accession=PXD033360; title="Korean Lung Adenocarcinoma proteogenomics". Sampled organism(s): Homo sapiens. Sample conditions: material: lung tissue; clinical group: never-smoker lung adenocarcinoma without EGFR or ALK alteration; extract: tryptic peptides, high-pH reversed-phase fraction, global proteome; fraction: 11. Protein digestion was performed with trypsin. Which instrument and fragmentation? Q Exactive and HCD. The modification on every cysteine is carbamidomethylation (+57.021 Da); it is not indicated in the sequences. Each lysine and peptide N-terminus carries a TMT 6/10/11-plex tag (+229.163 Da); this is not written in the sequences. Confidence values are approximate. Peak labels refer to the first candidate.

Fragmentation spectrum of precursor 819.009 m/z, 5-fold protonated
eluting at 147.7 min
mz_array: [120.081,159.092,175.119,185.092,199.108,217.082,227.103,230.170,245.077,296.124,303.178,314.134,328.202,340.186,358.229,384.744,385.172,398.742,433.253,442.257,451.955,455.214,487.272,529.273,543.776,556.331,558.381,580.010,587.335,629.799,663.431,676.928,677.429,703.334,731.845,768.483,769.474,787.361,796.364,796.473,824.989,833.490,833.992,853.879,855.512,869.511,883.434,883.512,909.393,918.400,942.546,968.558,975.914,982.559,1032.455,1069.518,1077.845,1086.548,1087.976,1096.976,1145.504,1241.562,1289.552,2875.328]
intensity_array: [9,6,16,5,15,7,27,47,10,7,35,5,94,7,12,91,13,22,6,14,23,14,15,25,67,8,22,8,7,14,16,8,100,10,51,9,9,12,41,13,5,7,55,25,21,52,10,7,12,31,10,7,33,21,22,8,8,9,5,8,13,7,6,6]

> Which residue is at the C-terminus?
Arginine, symbol R.

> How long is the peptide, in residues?
Peptide length = 31 residues.

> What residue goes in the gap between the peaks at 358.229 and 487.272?
The distance between the peaks is 129.043, which fits the residue mass of glutamate (E), 129.043.

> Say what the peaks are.
mz,ion
120.081,Imm-F
159.092,Imm-W
175.119,y1
230.170,intact tag
296.124,internal PSE-H2O
303.178,y2
314.134,internal PSE
340.186,internal PEL
358.229,b1
385.172,internal PSEA
455.214,internal PELD
487.272,b2
529.273,y4
543.776,y8^2
558.381,internal SLK
629.799,y10^2
703.334,y11^2
731.845,y12^2
787.361,y13-H2O^2
796.364,y13^2
796.473,b5-CH4SO
853.879,y14^2
883.434,y7-NH3
883.512,b6-CH4SO
909.393,y15-H2O^2
918.400,y15^2
975.914,y16^2
1032.455,y17^2
1069.518,y8-NH3
1077.845,y26^3
1086.548,y8
1087.976,y18-H2O^2
1096.976,y18^2
1145.504,y19^2
1241.562,y10-NH3

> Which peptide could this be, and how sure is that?
* QEM[Oxidation]LLSLKPSEAPELDEDEGFGDWSQRPEQR [very high, 99%]

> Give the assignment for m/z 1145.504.
The ion y19^2 accounts for m/z 1145.504: the last 19 residues (PELDEDEGFGDWSQRPEQR), charge 2+.

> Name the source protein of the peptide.
Lymphocyte-specific protein 1 (LSP1, P33241), residues 61 to 91.

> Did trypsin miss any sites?
Count: 0.